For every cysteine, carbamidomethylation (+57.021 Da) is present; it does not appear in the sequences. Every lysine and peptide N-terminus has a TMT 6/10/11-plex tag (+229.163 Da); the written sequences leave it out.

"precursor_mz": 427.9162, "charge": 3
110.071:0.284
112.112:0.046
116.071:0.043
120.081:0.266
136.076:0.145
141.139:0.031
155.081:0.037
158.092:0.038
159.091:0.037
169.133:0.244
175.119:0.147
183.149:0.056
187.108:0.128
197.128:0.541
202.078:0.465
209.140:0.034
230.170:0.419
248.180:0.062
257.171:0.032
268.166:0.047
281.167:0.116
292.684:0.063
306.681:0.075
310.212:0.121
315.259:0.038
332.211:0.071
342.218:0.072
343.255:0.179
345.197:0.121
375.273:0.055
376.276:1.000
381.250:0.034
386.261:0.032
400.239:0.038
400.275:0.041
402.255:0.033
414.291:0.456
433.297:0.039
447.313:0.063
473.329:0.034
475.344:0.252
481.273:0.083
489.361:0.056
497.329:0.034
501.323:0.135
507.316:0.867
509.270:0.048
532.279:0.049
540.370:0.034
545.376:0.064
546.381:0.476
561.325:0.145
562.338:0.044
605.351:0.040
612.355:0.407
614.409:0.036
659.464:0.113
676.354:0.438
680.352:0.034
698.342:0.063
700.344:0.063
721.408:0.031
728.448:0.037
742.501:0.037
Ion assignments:
230.170,intact tag
315.259,a_1
343.255,b_1
376.276,y_1
414.291,b_2
497.329,b_3-CH4SO
507.316,y_2
561.325,b_3
612.355,b_4-CH4SO
676.354,b_4
721.408,y_4
Candidate peptides:
#1 LAM[Oxidation]DVMK (confidence 99%)
Mods: oxidation on M3
Theoretical neutral mass: 1280.7238 Da
Mass error: +2.3 ppm
Explained intensity: 43%
Bond coverage: 6 of 6
Neutral mass: 1280.727 Da

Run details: The sample under study is from Chryseobacterium sp. P567. Digestion was done with trypsin. These are HCD spectra acquired on Orbitrap Exploris 480.